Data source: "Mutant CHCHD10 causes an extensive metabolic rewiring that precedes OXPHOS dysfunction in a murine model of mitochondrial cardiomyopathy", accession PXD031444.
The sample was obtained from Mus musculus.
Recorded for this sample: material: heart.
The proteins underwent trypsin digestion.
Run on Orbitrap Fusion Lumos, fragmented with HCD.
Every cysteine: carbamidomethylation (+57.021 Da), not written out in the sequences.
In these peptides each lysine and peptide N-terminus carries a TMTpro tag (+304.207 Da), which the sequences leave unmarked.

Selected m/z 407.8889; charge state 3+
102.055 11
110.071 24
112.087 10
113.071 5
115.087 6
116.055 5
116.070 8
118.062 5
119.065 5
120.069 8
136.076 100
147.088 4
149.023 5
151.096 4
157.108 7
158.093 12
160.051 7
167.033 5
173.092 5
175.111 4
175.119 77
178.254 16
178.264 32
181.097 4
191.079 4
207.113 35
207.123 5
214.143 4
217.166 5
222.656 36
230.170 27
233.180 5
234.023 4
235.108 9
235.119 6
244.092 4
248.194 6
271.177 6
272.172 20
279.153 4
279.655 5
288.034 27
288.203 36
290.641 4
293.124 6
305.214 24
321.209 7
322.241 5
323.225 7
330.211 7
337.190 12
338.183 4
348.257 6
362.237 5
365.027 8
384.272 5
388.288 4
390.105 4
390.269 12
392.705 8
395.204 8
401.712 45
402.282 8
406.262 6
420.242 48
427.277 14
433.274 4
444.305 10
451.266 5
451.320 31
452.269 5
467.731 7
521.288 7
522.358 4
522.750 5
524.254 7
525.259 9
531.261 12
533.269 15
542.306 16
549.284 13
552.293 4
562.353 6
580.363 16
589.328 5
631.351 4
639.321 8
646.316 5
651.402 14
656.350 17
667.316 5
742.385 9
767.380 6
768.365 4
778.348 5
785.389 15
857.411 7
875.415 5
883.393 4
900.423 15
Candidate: DENDRLR
Confidence: 0.95
Also possible: nothing close
Chemical formula: C43[13C]7H85N15[15N]2O18
Intensity explained: 37%
Cleavages seen: 5 of 6
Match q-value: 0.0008
From protein: Homer protein homolog 2 (Homer2, Q9QWW1)
Protein's organism: Mus musculus
Observed mass: 1220.645 Da
Fragment matches: y1 at 175.119, b1 at 420.242, y6++ at 401.712, y3++ at 222.656, y2 at 288.203, tag ion at 305.214, y5-NH3 at 656.350, y4-NH3 at 542.306, y6-NH3 at 785.389, y3-NH3 at 427.277, b2 at 549.284, y5++ at 337.190, y1-NH3 at 158.093, imm. E at 102.055, imm. R-NH3 at 112.087, y3 at 444.305, y6-H2O++ at 392.705, b5++ at 467.731, y1-H2O at 157.108, a2 at 521.288, y2-NH3 at 271.177, b4 at 778.348, y3-NH3++ at 214.143